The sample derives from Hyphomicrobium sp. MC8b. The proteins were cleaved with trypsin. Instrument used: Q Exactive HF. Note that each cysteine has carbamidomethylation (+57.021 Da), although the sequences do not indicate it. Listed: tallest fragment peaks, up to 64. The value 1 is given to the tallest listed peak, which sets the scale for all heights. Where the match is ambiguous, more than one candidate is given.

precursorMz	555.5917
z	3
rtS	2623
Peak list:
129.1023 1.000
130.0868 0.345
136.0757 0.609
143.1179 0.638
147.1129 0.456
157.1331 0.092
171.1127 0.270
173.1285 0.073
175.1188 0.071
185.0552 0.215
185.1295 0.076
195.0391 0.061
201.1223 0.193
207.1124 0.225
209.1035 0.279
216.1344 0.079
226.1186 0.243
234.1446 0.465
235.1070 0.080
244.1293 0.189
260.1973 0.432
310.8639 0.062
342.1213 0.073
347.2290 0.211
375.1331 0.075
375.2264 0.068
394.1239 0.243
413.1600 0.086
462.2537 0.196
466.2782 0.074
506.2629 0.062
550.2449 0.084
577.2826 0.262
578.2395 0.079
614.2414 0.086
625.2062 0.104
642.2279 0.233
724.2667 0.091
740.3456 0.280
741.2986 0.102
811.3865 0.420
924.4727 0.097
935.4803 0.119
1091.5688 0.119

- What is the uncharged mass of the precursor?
  1663.753 Da, i.e. (m/z − 1.00728) × 3.

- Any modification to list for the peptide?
  Yes. Mods: oxidation on M4.

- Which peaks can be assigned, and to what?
  y1 +K = 147.1129, y2 +S = 234.1446, y3 +L = 347.2290, y4 +D = 462.2537, y5 +D = 577.2826, y6 +Y = 740.3456, y7 +A = 811.3865, y8 +I = 924.4727, b6 = 642.2279, b7 +V = 741.2986, y1-H2O = 129.1023, y1-NH3 = 130.0868, y2-H2O = 216.1344, b6-NH3 = 625.2062, b7-NH3 = 724.2667, int AV-CO = 143.1179, int IA-CO = 157.1331, int AV = 171.1127, int LS-CO = 173.1285, int IA = 185.1295, int LS = 201.1223, int AY-CO = 207.1124, int HA = 209.1035, int AY = 235.1070, int GM[Oxidation]H = 342.1213, int YDD = 394.1239, int GM[Oxidation]HA = 413.1600, imm. Y = 136.0757

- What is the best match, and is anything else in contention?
  DNGM[Oxidation]HAVIAYDDLSK (confidence 99%)

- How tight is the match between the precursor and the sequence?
  The expected m/z is 555.5910, making the error +1.3 ppm.